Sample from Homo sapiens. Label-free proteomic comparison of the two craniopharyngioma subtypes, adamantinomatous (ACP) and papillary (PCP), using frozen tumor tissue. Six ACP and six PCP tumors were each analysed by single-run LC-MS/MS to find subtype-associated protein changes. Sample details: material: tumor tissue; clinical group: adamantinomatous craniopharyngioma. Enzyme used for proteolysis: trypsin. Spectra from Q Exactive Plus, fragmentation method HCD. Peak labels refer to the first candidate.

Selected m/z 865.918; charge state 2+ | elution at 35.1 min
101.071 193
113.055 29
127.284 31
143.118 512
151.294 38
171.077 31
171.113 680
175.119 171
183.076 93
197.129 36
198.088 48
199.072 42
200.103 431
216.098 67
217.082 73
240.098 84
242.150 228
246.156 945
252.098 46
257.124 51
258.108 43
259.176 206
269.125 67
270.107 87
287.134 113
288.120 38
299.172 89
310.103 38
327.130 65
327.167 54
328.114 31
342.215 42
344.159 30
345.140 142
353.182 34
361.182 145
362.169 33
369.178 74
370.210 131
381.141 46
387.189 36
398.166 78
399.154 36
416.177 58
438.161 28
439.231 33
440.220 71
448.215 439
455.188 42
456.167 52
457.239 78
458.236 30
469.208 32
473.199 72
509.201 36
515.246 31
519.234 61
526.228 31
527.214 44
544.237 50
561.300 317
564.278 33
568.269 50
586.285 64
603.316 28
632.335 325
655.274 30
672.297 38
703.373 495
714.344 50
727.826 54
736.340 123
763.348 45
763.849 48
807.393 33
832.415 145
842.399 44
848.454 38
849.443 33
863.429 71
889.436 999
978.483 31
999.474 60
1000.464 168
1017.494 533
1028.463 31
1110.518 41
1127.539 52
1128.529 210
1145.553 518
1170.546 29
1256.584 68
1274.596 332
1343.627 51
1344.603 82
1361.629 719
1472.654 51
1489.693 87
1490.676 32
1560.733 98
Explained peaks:
ion	m/z
y9	889.436
y2	246.156
y13	1361.629
b2	171.113
y10	1017.494
y11	1145.553
a2	143.118
y7	703.373
y4	448.215
AQ internal	200.103
y12	1274.596
y6	632.335
y5	561.300
b3	242.150
y11-NH3	1128.529
imm. Q	101.071
y1	175.119
y10-NH3	1000.464
y3	361.182
y8	832.415
QSE internal	345.140
b4	370.210
y14-H2O(2+)	736.340
AQS internal	287.134
y15	1560.733
VAQ internal	299.172
y14	1489.693
EQ-H2O internal	240.098
y13-NH3	1344.603
b5	457.239
SE internal	217.082
QSEQ internal	473.199
y12-H2O	1256.584
AQS-H2O internal	269.125
QS internal	216.098
QSE-H2O internal	327.130
b6	586.285
AQSE internal	416.177
y11-H2O	1127.539
y14-NH3	1472.654
QQ internal	257.124
y13-H2O	1343.627
b7	714.344
b6-H2O	568.269
QS-H2O internal	198.088
b8	842.399
EQ internal	258.108
a4	342.215
SE-H2O internal	199.072
ALSD internal	387.189
b4-NH3	353.182
y11-H2O(2+)	564.278
b5-H2O	439.231
b10	1028.463
y3-NH3	344.159
b12	1170.546
Candidate: AVAQSEQQGEAALSDAR (firm, 99%)
Elemental formula: C69H115N23O29; Theoretical neutral mass: 1729.8231 Da; Matched intensity: 84%; Bond coverage: 15 of 16; Termini: one end was not made by the enzyme; Order not shown by the fragments: A1-V2